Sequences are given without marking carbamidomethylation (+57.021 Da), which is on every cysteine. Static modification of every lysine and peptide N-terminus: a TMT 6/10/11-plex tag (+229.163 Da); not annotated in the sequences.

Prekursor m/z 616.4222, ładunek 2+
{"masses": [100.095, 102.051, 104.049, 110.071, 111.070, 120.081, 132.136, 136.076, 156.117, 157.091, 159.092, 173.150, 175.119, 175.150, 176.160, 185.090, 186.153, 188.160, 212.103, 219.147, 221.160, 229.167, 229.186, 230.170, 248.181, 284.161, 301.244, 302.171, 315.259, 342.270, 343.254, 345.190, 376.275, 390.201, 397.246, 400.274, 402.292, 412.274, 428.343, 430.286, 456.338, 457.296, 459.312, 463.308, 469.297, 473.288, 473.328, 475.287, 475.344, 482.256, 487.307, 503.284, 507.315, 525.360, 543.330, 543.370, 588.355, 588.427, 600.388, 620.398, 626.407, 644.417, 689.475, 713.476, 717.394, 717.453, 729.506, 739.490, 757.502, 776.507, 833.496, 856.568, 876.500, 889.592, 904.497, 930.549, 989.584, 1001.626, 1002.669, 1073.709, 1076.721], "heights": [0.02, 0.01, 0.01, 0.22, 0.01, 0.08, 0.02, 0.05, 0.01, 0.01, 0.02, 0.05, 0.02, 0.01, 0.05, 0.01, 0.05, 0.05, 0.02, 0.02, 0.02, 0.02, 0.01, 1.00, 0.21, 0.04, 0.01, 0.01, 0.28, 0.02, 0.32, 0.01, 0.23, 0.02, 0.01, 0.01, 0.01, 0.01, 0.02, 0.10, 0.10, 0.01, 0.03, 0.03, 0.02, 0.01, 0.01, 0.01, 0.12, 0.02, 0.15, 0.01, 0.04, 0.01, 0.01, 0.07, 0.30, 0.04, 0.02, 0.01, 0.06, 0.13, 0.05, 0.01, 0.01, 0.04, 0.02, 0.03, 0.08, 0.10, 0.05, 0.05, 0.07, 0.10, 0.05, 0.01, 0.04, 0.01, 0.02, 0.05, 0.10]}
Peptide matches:
1. ILSTLVK: 50%
2. IISTIVK: 50%
The I/L forms fit the peaks equally well.
Observed mass: 1230.830 Da
Matched peaks, assuming the first: y1 = 376.28 | y2 = 475.34 | y3 = 588.43 | y4 = 689.48 | y5 = 776.51 | y6 = 889.59 | b1 = 343.25 | b2 = 456.34 | b3 = 543.37 | b4 = 644.42 | b5 = 757.50 | b6 = 856.57 | b3-H2O = 525.36 | b4-H2O = 626.41 | b5-H2O = 739.49 | a1 = 315.26 | a2 = 428.34 | a5 = 729.51 | LST-H2O internal = 284.16 | LST internal = 302.17 | tag ion = 230.17

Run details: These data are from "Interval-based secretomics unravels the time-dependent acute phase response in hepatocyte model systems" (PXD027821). Sample species: Homo sapiens. The peptides come from proteins digested with trypsin. MS/MS acquired on Q Exactive.